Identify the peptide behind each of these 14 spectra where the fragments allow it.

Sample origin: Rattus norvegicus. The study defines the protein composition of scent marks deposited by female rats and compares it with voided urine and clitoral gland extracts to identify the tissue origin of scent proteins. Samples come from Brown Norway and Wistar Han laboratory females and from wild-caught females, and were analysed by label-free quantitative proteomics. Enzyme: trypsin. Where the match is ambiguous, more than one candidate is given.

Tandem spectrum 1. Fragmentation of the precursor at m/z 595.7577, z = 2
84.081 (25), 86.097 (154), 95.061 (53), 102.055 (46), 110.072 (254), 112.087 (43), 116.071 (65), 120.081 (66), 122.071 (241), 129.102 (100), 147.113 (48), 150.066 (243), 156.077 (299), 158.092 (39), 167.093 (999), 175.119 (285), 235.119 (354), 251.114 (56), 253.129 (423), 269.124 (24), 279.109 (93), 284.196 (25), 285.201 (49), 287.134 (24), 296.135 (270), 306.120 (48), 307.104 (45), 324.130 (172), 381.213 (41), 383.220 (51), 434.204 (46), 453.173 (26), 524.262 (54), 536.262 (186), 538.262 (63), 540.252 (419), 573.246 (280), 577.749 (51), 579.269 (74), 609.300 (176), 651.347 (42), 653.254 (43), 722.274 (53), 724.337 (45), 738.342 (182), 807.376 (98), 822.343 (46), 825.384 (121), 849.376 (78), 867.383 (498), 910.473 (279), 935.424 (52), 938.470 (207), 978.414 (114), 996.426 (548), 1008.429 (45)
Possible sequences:
* GHEEEASFER - near certain, 99%
Calculated monoisotopic mass: 1189.5000 Da
Matched intensity: 48%
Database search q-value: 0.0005
Fragment ions:
102.055: Imm-E
110.072: Imm-H
112.087: Imm-R-NH3
120.081: Imm-F
158.092: y1-NH3
167.093: a2
175.119: y1
287.134: y2-NH3
296.135: a3
306.120: b3-H2O
324.130: b3
453.173: b4
538.262: y4
609.300: y5
653.254: b6
722.274: b7-H2O
738.342: y6
849.376: y7-H2O
867.383: y7
978.414: y8-H2O
996.426: y8

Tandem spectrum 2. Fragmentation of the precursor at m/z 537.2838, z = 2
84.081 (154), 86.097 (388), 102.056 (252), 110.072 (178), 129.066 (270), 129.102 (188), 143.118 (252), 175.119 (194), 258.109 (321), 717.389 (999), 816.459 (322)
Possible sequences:
* AGEVGSAEVVR - very likely, 90%
Calculated monoisotopic mass: 1072.5513 Da
Matched intensity: 67%
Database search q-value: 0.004
Taxon: Rattus norvegicus
Fragment ions:
102.056: Imm-E
129.066: b2
175.119: y1
258.109: b3
717.389: y7
816.459: y8

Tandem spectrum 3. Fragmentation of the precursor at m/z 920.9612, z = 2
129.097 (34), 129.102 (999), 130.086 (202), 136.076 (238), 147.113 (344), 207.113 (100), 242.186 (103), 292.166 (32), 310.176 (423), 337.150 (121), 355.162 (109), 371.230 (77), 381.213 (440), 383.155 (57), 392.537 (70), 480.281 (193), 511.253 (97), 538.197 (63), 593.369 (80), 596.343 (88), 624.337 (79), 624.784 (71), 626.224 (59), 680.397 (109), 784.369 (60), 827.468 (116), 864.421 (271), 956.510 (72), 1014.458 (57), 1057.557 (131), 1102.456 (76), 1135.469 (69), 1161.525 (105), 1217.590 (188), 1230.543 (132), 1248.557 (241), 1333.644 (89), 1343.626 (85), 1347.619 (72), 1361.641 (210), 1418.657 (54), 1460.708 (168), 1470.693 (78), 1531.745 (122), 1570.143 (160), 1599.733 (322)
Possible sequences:
* IKEN[Ammonia-loss]GVC[Carbamidomethyl]TEFSLVAYK - likely, 70%
* something else - long shot, 30%
Fragment ions:
129.102: y1-H2O
130.086: y1-NH3
136.076: Imm-Y
147.113: y1
242.186: b2
292.166: y2-H2O
310.176: y2
337.150: int KEN[Ammonia-loss]-H2O
355.162: int KEN[Ammonia-loss]
371.230: b3
381.213: y3
383.155: int EN[Ammonia-loss]GV
480.281: y4
538.197: int C[Carbamidomethyl]TEF
593.369: y5
596.343: a6
624.337: b6
624.784: b11++
680.397: y6
784.369: b7
827.468: y7
864.421: y15++
956.510: y8
1014.458: b9
1057.557: y9
1161.525: b10
1217.590: y10
1230.543: b11-H2O
1248.557: b11
1333.644: a12
1343.626: b12-H2O
1361.641: b12
1460.708: b13
1470.693: y13
1531.745: b14
1599.733: y14

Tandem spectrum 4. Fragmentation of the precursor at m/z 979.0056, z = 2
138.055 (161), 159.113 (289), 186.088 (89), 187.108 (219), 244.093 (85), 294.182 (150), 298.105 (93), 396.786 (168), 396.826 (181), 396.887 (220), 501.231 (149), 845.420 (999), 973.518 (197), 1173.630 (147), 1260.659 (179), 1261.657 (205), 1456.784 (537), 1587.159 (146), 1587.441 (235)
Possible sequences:
* SVANEPVSSLKPAGYYFK - very likely, 90%
Calculated monoisotopic mass: 1955.9993 Da
Matched intensity: 73%
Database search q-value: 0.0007
Taxon: Rattus norvegicus
Fragment ions:
159.113: a2
186.088: int AN
187.108: b2
244.093: int NE
294.182: y2
501.231: b5
845.420: y7
973.518: y8
1173.630: y10
1260.659: y11
1261.657: y11 13C
1456.784: y13

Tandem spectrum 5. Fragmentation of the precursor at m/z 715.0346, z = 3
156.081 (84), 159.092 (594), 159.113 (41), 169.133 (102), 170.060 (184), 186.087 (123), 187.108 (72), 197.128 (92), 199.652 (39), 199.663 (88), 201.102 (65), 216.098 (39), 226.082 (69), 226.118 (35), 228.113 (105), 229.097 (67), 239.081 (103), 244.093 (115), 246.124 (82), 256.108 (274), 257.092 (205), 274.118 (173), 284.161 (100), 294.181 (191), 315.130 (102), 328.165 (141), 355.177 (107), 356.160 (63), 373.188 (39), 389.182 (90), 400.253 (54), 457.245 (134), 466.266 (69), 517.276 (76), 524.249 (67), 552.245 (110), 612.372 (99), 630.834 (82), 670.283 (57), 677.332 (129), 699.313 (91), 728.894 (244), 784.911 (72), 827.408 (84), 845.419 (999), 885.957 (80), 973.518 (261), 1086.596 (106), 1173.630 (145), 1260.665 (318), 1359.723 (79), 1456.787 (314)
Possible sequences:
* WSVANEPVSSLKPAGYYFK - near certain, 99%
Calculated monoisotopic mass: 2142.0786 Da
Matched intensity: 79%
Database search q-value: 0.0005
Taxon: Rattus norvegicus
Fragment ions:
159.092: Imm-W
159.113: int SV-CO
169.133: int PV-CO
186.087: int AN
187.108: int SV
197.128: int PV
216.098: int NE-CO
226.082: int NE-H2O
226.118: int PAG
244.093: int NE
246.124: a2
256.108: b2-H2O
274.118: b2
284.161: int PVS
294.181: y2
315.130: int ANE
355.177: b3-H2O
373.188: b3
389.182: int PAGY
457.245: y3
552.245: int PAGYY
612.372: int PVSSLK
630.834: y11++
670.283: b6-NH3
677.332: y5
699.313: int PAGYYF
728.894: y13++
784.911: y14-NH3++
845.419: y7
885.957: y16++
973.518: y8
1086.596: y9
1173.630: y10
1260.665: y11
1359.723: y12
1456.787: y13

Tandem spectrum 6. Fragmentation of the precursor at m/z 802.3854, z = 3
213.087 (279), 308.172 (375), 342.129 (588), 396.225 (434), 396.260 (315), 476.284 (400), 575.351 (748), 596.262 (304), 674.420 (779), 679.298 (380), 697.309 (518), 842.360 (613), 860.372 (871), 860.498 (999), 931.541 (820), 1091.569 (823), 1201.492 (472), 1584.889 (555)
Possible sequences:
* H[Carbamidomethyl]IC[Carbamidomethyl]QTYPDEIC[Carbamidomethyl]AWVVVTTR - toss-up, 45%
* [Carbamidomethyl]-HIC[Carbamidomethyl]QTYPDEIC[Carbamidomethyl]AWVVVTTR - long shot, 25%
* something else - long shot, 30%
Fragment ions (best match):
213.087: int PD
308.172: b2
342.129: int PDE
476.284: y4
575.351: y5
596.262: b4
674.420: y6
679.298: b5-H2O
697.309: b5
842.360: b6-H2O
860.372: b6
860.498: y7
931.541: y8
1091.569: y9
1201.492: b9

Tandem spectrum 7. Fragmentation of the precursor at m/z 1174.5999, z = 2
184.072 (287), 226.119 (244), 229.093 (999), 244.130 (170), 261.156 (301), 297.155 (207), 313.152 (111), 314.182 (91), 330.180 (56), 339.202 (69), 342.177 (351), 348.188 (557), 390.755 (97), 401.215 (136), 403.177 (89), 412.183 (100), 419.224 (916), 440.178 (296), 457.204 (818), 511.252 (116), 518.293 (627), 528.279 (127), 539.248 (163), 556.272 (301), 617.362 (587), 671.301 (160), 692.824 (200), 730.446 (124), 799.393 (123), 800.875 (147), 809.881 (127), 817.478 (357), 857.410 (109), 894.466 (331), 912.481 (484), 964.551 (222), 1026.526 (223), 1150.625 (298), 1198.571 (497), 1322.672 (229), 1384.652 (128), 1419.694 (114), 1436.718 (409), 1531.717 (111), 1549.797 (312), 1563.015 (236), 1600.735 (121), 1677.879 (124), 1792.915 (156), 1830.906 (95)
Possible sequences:
* [Carbamidomethyl]-GNLDVDKLNGDWFSIVVASNK - toss-up, 60%
* something else - toss-up, 40%
Fragment ions:
229.093: b2
244.130: y2-NH3
261.156: y2
314.182: a3
330.180: y3-H2O
342.177: b3
348.188: y3
401.215: y4-H2O
419.224: y4
440.178: b4-NH3
457.204: b4
518.293: y5
528.279: a5
539.248: b5-NH3
556.272: b5
617.362: y6
671.301: b6
692.824: b12++
730.446: y7
799.393: b7
800.875: b14-H2O++
809.881: b14++
817.478: y8
857.410: b15-H2O++
894.466: b8-H2O
912.481: b8
964.551: y9
1026.526: b9
1150.625: y10
1198.571: b11
1322.672: y12
1384.652: b12
1419.694: y13-NH3
1436.718: y13
1531.717: b13
1549.797: y14
1600.735: b14-H2O
1792.915: y16
1830.906: b16

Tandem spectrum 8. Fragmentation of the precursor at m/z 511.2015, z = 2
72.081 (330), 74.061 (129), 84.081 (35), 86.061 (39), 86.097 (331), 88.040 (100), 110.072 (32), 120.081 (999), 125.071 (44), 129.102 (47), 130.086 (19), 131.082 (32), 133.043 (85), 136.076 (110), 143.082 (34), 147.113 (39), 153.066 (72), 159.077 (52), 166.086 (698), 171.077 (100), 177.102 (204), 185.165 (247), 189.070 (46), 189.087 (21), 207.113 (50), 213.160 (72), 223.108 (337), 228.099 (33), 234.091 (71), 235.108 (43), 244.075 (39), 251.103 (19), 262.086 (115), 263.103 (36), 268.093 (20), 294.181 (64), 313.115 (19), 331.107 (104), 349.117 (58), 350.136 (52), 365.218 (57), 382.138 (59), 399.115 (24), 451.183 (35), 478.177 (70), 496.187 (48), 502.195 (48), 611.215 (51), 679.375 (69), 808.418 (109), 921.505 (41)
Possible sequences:
* C[Carbamidomethyl]TSFDSTGF - near certain, 99%
Calculated monoisotopic mass: 1020.3859 Da
Matched intensity: 60%
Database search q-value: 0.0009
Taxon: Rattus norvegicus
Fragment ions:
74.061: Imm-T
88.040: Imm-D
120.081: Imm-F
131.082: int TG-CO
133.043: a1
159.077: int TG
166.086: y1
171.077: int TS-H2O
189.087: int TS
207.113: int SF-CO
223.108: y2
234.091: a2
235.108: int SF
244.075: b2-H2O
262.086: b2
263.103: int FD
331.107: b3-H2O
349.117: b3
350.136: int SFD
451.183: int TSFD
478.177: b4-H2O
496.187: b4
502.195: prec-H2O++
611.215: b5

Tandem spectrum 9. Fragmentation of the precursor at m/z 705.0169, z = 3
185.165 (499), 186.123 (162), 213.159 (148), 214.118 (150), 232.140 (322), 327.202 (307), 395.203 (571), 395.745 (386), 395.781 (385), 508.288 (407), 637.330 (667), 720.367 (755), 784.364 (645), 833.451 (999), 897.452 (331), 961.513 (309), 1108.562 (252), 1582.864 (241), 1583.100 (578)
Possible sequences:
* LVNVNNGETFQLM[Oxidation]ELYGR - very likely, 90%
Calculated monoisotopic mass: 2112.0310 Da
Matched intensity: 77%
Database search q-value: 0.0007
Taxon: Rattus norvegicus
Fragment ions:
185.165: a2
186.123: int VN-CO
213.159: b2
214.118: int VN
232.140: y2
327.202: b3
395.203: y3
508.288: y4
637.330: y5
720.367: y6-CH4SO
784.364: y6
833.451: y7-CH4SO
897.452: y7
961.513: y8-CH4SO

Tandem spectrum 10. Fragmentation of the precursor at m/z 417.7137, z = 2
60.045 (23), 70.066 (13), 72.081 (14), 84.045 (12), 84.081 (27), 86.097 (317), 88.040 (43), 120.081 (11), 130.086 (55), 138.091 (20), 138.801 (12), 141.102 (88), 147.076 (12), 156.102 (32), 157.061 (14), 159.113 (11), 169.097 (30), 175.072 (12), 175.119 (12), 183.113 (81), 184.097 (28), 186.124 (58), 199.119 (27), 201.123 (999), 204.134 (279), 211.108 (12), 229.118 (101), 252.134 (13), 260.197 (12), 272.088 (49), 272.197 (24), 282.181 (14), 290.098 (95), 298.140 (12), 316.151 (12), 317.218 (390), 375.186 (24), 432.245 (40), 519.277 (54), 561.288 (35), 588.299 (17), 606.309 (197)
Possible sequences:
* DLSSDIK[Carbamidomethyl] - toss-up, 45%
* something else - toss-up, 55%
Fragment ions:
60.045: Imm-S
86.097: Imm-L/I
88.040: a1
147.076: int SS-CO
157.061: int SS-H2O
175.072: int SS
186.124: y1-H2O
201.123: a2
204.134: y1
211.108: b2-H2O
229.118: b2
272.088: int SSD-H2O
290.098: int SSD
298.140: b3-H2O
316.151: b3
317.218: y2
432.245: y3
519.277: y4
588.299: y5-H2O
606.309: y5

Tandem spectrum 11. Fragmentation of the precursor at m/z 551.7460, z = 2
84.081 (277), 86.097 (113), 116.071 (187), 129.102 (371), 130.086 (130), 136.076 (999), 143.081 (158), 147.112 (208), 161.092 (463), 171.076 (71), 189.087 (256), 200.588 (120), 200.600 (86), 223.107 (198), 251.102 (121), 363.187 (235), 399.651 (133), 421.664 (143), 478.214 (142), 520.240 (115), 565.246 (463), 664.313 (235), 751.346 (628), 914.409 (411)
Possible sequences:
* TSYSVSDSEK - near certain, 99%
Calculated monoisotopic mass: 1101.4826 Da
Matched intensity: 85%
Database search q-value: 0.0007
Taxon: Rattus norvegicus
Fragment ions:
84.081: Imm-K-NH3
129.102: y1-H2O
130.086: y1-NH3
136.076: Imm-Y
147.112: y1
161.092: a2
171.076: b2-H2O
189.087: b2
223.107: int SY-CO
251.102: int SY
363.187: y3
478.214: y4
520.240: b5-H2O
565.246: y5
664.313: y6
751.346: y7
914.409: y8

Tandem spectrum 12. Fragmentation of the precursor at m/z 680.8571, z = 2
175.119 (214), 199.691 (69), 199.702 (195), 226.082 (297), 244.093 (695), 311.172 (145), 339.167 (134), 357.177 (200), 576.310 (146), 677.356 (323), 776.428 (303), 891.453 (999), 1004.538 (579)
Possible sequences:
* ENIIDVTKTD[Carbamidomethyl]R - toss-up, 40%
* ENIIDVTK[Carbamidomethyl]TDR - long shot, 30%
* something else - long shot, 30%
Fragment ions (best match):
175.119: y1
226.082: b2-H2O
244.093: b2
339.167: b3-H2O
357.177: b3
576.310: y4
677.356: y5
776.428: y6
891.453: y7
1004.538: y8

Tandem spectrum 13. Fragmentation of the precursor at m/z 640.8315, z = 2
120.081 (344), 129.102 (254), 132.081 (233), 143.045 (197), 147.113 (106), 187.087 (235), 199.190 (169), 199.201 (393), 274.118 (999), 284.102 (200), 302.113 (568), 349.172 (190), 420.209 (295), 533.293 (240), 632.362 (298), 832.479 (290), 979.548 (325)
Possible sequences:
* DWFSIVLASDK - near certain, 99%
Calculated monoisotopic mass: 1279.6449 Da
Matched intensity: 77%
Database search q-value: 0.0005
Taxon: Rattus norvegicus
Fragment ions:
120.081: Imm-F
129.102: y1-H2O
147.113: y1
274.118: a2
284.102: b2-H2O
302.113: b2
349.172: y3
420.209: y4
533.293: y5
632.362: y6
832.479: y8
979.548: y9

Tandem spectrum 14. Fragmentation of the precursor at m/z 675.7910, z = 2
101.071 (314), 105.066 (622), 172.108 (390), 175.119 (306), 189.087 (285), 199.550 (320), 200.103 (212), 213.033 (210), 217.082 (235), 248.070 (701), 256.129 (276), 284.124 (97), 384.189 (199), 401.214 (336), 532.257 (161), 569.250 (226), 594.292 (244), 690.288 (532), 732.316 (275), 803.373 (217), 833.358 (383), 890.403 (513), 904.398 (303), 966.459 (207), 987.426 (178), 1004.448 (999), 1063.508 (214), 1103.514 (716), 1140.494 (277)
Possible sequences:
* SC[Carbamidomethyl]VNSLC[Carbamidomethyl]EPER - near certain, 99%
Calculated monoisotopic mass: 1349.5704 Da
Matched intensity: 47%
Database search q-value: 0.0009
Taxon: Rattus norvegicus
Fragment ions:
175.119: y1
248.070: b2
384.189: y3-NH3
401.214: y3
690.288: y5
803.373: y6
890.403: y7
987.426: y8-NH3
1004.448: y8
1103.514: y9